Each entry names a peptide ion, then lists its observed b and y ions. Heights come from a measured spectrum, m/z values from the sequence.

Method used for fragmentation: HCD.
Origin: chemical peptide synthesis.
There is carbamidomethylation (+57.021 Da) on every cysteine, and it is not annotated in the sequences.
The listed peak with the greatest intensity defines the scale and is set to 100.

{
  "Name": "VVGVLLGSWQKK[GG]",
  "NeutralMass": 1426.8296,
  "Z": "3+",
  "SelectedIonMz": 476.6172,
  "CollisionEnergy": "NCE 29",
  "mz": [199.14, 256.17, 352.20, 355.23, 389.25, 395.71, 424.22, 468.32, 480.77, 517.31, 537.31, 586.84, 615.35, 664.89, 703.39, 790.42, 847.44, 960.53, 1073.61],
  "int": [27, 20, 4, 5, 23, 5, 6, 6, 13, 14, 12, 4, 7, 3, 17, 24, 100, 39, 10],
  "assignment": ["b2", "b3", "y4(2+)", "b4", "y2", "y5(2+)", "y6(2+)", "b5", "y7(2+)", "y3", "y8(2+)", "y9(2+)", "y10(2+)", "y11(2+)", "y4", "y5", "y6", "y7", "y8"]
}

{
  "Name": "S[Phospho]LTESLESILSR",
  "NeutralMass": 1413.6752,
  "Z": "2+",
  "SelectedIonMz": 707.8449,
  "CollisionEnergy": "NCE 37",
  "mz": [175.12, 262.15, 281.09, 375.24, 382.14, 488.32, 575.35, 704.39, 817.48, 904.51, 1033.55, 1134.60],
  "int": [18, 15, 8, 20, 6, 8, 49, 50, 39, 100, 38, 20],
  "assignment": ["y1", "y2", "b2", "y3", "b3", "y4", "y5", "y6", "y7", "y8", "y9", "y10"]
}

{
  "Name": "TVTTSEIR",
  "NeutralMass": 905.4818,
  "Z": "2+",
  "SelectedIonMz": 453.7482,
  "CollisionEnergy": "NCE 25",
  "mz": [201.12, 288.20, 302.17, 353.69, 504.28, 605.33, 706.37, 805.44],
  "int": [27, 4, 3, 2, 9, 12, 100, 1],
  "assignment": ["b2", "y2", "b3", "y6(2+)", "y4", "y5", "y6", "y7"]
}

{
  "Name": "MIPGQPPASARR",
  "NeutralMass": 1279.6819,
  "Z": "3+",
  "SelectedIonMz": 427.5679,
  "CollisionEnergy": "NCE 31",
  "mz": [175.12, 245.13, 329.19, 377.72, 441.75, 470.26, 489.29, 518.79, 560.33, 575.33, 657.38, 754.43],
  "int": [10, 7, 9, 65, 6, 36, 1, 100, 1, 1, 7, 9],
  "assignment": ["y1", "b2", "y6(2+)", "y7(2+)", "y8(2+)", "y9(2+)", "y4", "y10(2+)", "y5", "y11(2+)", "y6", "y7"]
}

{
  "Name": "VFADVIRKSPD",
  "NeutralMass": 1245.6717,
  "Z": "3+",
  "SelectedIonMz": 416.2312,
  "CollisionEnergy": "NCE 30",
  "mz": [134.04, 231.10, 247.14, 318.13, 358.21, 407.74, 433.21, 446.22, 465.26, 500.77, 574.31, 602.33, 715.41, 814.48, 929.51, 1000.54],
  "int": [7, 66, 8, 12, 2, 33, 3, 3, 23, 100, 80, 10, 20, 12, 26, 7],
  "assignment": ["y1", "y2", "b2", "y3", "y6(2+)", "y7(2+)", "b4", "y4", "y8(2+)", "y9(2+)", "y10(2+)", "y5", "y6", "y7", "y8", "y9"]
}

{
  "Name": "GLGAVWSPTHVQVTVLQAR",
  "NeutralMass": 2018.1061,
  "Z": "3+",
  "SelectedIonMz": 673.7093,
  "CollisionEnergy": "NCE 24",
  "mz": [171.11, 228.13, 299.17, 374.21, 398.24, 487.30, 575.84, 584.32, 617.32, 671.35, 674.89, 687.41, 718.40, 786.48, 811.44, 860.98, 896.50, 914.54, 925.01, 1013.61],
  "int": [9, 12, 20, 1, 16, 2, 2, 6, 96, 1, 23, 3, 41, 2, 100, 39, 4, 3, 18, 2],
  "assignment": ["b2", "b3", "b4", "y3", "b5", "y4", "y10(2+)", "b6", "b12(2+)", "b7", "y12(2+)", "y6", "y13(2+)", "y7", "y14(2+)", "y15(2+)", "y16(2+)", "y8", "y17(2+)", "y9"]
}

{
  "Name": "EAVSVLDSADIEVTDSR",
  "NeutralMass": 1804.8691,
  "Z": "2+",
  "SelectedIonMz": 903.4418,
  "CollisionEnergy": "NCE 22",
  "mz": [201.09, 262.15, 300.16, 377.18, 387.19, 478.23, 486.26, 577.29, 599.34, 706.34, 714.37, 753.87, 801.40, 803.40, 819.42, 934.45, 987.46, 1005.48, 1092.52, 1100.55, 1207.54, 1229.59, 1320.63, 1328.66, 1419.70, 1506.73],
  "int": [13, 13, 20, 13, 13, 40, 33, 27, 27, 47, 20, 13, 13, 20, 20, 47, 13, 33, 47, 13, 93, 13, 100, 7, 7, 20],
  "assignment": ["b2", "y2", "b3", "y3", "b4", "y4", "b5", "y5", "b6", "y6", "b7", "y14(2+)", "b8", "y15(2+)", "y7", "y8", "b10", "y9", "y10", "b11", "y11", "b12", "y12", "b13", "y13", "y14"]
}